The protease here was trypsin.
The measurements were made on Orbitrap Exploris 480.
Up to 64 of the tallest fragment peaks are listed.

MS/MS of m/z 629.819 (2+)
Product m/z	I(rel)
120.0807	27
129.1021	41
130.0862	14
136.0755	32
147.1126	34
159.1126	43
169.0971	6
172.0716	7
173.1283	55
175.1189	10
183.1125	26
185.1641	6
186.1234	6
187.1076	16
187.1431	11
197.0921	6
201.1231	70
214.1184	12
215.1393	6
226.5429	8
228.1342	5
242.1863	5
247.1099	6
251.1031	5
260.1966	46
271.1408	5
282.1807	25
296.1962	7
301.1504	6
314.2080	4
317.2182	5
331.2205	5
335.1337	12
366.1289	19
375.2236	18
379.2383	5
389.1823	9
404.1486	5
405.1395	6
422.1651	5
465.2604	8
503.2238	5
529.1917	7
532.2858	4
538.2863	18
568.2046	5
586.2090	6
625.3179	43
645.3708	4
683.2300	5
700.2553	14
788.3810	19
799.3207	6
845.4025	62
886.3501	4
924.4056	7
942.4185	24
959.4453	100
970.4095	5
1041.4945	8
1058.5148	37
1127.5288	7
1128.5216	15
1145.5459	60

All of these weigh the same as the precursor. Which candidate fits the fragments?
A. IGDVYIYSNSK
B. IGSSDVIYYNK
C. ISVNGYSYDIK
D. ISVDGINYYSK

Best fit: C
Per candidate, the matched b and y ions number 2 for A, 2 for B, 11 for C and 5 for D.

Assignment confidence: 99%
Peak annotations: y1-18 = 129.1021 | y1-17 = 130.0862 | imm. Y = 136.0755 | y1 = 147.1126 | internal SV-28 = 159.1126 | internal SV-18 = 169.0971 | internal NG = 172.0716 | a2 = 173.1283 | b2-18 = 183.1125 | internal VN-28 = 186.1234 | internal SV = 187.1076 | b2 = 201.1231 | internal VN = 214.1184 | y2-18 = 242.1863 | internal YS = 251.1031 | y2 = 260.1966 | internal VNG = 271.1408 | b3-18 = 282.1807 | internal SVN = 301.1504 | internal NGY = 335.1337 | internal SYD = 366.1289 | y3 = 375.2236 | internal NGYS = 422.1651 | internal YSYD = 529.1917 | y4 = 538.2863 | y5 = 625.3179 | y6 = 788.3810 | y7 = 845.4025 | y8-17 = 942.4185 | y8 = 959.4453 | y9-17 = 1041.4945 | y9 = 1058.5148 | y10-18 = 1127.5288 | y10-17 = 1128.5216 | y10 = 1145.5459